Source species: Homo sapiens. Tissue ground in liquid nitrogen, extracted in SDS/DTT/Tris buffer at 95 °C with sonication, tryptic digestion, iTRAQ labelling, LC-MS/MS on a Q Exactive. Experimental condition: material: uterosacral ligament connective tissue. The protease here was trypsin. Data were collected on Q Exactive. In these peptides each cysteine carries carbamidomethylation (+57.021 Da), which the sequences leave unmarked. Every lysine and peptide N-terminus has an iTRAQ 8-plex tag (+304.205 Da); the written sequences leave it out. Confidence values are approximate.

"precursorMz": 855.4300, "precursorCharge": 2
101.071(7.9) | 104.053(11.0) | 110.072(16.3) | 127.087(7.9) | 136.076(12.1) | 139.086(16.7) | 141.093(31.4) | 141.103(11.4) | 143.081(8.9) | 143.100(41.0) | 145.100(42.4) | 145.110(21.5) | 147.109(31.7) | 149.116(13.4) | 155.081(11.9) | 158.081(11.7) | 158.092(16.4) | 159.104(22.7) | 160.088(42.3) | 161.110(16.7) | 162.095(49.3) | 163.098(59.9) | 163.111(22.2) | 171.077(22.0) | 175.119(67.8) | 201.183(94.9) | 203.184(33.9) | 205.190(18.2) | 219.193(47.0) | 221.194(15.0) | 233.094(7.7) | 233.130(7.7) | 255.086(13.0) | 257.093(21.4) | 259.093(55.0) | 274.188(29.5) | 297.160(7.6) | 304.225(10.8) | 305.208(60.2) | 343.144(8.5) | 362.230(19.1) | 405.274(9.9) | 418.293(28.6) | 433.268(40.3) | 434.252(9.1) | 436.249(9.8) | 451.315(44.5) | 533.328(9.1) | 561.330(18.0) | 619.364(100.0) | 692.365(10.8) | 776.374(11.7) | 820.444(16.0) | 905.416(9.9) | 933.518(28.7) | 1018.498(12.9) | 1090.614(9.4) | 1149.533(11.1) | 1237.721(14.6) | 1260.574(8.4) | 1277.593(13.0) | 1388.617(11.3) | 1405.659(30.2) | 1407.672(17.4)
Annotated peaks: 175.119 y(1) +R, 274.188 y(2) +V, 776.374 y(6), 905.416 y(7) +E, 1018.498 y(8) +L, 1149.533 y(9) +M, 1277.593 y(10) +Q, 433.268 b(1) +Q, 561.330 b(2) +Q, 692.365 b(3) +M, 158.092 y(1)-NH3, 1260.574 y(10)-NH3, 405.274 a(1), 533.328 a(2), 101.071 imm(Q), 104.053 imm(M)
Plausible peptides: {"QQMLENQMEVR": 0.99}
Modifications: only the fixed ones; Molecular formula: C63[13C]7H120N21[15N]O23S2; Monoisotopic mass: 1708.8543 Da; Error: -5.2 ppm; Share of listed intensity explained: 19%; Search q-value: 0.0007; Protein: Spectrin beta chain, non-erythrocytic 1 (SPTBN1, Q01082); Residues: 1422-1432; Order taken from the database: N6-E9